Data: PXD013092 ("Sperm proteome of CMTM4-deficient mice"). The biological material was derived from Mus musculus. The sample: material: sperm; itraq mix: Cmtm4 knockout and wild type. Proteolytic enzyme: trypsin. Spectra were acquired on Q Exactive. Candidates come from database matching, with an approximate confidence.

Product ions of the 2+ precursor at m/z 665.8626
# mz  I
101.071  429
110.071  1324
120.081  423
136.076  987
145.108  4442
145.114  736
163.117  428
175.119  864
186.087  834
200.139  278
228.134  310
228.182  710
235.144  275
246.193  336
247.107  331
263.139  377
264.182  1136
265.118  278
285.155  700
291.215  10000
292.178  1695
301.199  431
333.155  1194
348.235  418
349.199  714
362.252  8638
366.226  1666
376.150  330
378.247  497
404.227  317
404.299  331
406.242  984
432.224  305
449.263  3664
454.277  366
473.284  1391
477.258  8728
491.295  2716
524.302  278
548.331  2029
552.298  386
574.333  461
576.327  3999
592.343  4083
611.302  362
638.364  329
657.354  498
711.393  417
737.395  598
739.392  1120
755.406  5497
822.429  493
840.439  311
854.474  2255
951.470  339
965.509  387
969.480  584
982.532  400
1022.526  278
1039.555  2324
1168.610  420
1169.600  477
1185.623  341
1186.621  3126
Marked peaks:
ion	m/z
imm Q	101.071
imm F	120.081
imm Y	136.076
tag ion	145.108
GQ internal	186.087
QV-CO internal	200.139
QV internal	228.134
VY-CO internal	235.144
YT-H2O internal	247.107
VY internal	263.139
a1+	264.182
YT internal	265.118
GQV internal	285.155
y1+	291.215
b1+	292.178
b2+	349.199
y2+	362.252
a3+	449.263
y3-H2O+	473.284
b3+	477.258
y3+	491.295
a4+	548.331
y4-H2O+	574.333
b4+	576.327
y4+	592.343
precursor-NH3++	657.354
a5+	711.393
y5-H2O+	737.395
b5+	739.392
y5+	755.406
b6-H2O+	822.429
b6+	840.439
y6+	854.474
b7-H2O+	951.470
y7-NH3+	965.509
b7+	969.480
y7+	982.532
y8+	1039.555
Possible sequences:
1. [iTRAQ4plex]-FGQVYTEAK[iTRAQ4plex] [99%]
Modified residues: an iTRAQ 4-plex tag on the N-terminus and an iTRAQ 4-plex tag on K9 | Calculated monoisotopic mass: 1329.7172 Da | Matched intensity: 81% | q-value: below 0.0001 | Source protein: Dolichyl-diphosphooligosaccharide--protein glycosyltransferase subunit STT3A (Stt3a, P46978) | Taxon: Mus musculus | Order not fixed by the main ion series: none